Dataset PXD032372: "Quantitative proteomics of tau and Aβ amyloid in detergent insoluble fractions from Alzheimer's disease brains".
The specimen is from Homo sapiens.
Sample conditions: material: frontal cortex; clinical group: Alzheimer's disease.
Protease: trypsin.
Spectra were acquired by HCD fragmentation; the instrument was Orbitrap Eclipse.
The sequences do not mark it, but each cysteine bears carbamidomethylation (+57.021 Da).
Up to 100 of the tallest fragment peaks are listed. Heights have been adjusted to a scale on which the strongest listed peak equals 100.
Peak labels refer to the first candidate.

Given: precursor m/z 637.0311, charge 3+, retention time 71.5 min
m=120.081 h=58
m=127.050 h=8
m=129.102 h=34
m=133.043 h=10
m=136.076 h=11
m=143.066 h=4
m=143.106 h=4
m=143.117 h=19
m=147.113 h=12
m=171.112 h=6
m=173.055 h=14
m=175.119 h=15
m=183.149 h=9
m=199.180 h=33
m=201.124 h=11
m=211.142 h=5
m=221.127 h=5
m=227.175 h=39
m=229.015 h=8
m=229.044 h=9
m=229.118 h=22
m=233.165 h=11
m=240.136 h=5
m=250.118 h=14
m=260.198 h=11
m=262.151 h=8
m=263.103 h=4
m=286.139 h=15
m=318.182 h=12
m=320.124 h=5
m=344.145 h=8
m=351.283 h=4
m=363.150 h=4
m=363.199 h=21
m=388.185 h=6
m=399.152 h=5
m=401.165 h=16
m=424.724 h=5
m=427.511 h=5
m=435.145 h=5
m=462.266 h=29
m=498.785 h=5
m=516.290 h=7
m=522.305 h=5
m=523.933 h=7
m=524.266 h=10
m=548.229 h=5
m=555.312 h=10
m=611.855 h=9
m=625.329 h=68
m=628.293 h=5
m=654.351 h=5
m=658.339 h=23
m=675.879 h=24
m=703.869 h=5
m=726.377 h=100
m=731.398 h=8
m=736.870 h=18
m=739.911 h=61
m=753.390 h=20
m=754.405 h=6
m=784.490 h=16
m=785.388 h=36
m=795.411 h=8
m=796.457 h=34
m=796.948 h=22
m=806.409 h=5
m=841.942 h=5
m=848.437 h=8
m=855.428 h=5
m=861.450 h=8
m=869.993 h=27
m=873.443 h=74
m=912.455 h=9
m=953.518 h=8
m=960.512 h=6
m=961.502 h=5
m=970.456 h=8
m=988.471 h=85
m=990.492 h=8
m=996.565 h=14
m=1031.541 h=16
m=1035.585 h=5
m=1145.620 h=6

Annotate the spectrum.
175.12 is y1; 953.52 is y8; 555.31 is y9(2+); 611.86 is y10(2+); 675.88 is y11(2+); 739.91 is y12(2+); 796.46 is y13(2+); 869.99 is y14(2+); 171.11 is b2; 318.18 is b3; 731.40 is y12-NH3(2+); 143.12 is a2; 120.08 is Imm-F

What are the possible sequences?
GLFIQQLRPTQNLQPR - 0.99
Likely also present: GDLDFTYVTSR, 2+, precursor 637.31. Ions: 173.06 is b2; 262.15 is y2; 286.14 is b3; 363.20 is y3; 401.17 is b4; 462.27 is y4; 625.33 is y5; 726.38 is y6; 873.44 is y7; 988.47 is y8